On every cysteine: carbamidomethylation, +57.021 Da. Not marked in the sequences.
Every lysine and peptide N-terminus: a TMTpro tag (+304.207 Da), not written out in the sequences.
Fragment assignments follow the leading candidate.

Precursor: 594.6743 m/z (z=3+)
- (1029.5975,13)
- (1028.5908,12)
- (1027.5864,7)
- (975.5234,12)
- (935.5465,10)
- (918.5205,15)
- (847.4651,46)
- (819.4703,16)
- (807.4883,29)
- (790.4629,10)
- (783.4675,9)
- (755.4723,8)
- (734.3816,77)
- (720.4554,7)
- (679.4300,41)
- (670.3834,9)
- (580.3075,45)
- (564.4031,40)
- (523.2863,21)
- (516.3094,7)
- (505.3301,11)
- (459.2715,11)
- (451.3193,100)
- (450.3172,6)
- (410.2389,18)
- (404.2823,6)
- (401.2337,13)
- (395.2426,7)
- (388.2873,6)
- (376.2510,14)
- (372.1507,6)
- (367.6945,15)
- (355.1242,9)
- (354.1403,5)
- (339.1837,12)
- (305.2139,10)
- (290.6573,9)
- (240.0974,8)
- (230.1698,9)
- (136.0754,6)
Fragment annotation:
y1: 451.3193
y2: 564.4031
y3: 679.4300
y4: 807.4883
y5: 935.5465
b1: 376.2510
b2: 523.2863
b3: 580.3075
b5: 734.3816
b6: 847.4651
b7: 975.5234
y4-NH3: 790.4629
y4-H2O++: 395.2426
y5-NH3: 918.5205
y5-H2O++: 459.2715
y6-NH3++: 516.3094
b5-CH4SO: 670.3834
b6-CH4SO: 783.4675
a6: 819.4703
internal-QQD: 372.1507
intact tag: 305.2139
Best match: AM[Oxidation]GPGIQQDIK
How sure: 0.99
Mods: oxidation on M2
Elemental formula: C65[13C]14H134N16[15N]4O23S
Calculated mass: 1781.0003 Da
Intensity explained: 75%
Cleavages seen: 9 of 10
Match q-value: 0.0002
Species: Homo sapiens
Precursor neutral mass: 1781.001 Da

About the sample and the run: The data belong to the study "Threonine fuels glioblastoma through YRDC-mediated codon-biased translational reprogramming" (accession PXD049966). Organism: Homo sapiens. The study asks how threonine and the tRNA t6A-modifying enzyme YRDC support elevated translation in glioblastoma stem cells. Proteomes of patient-derived glioblastoma stem cells grown in control or threonine-altered medium were compared using multiplexed TMTpro labelling. Conditions of this sample: strain: GSC456; material: glioblastoma stem cells; health: glioblastoma; fraction: 04. Protein cleavage by trypsin. Instrument: Orbitrap Fusion Lumos, HCD.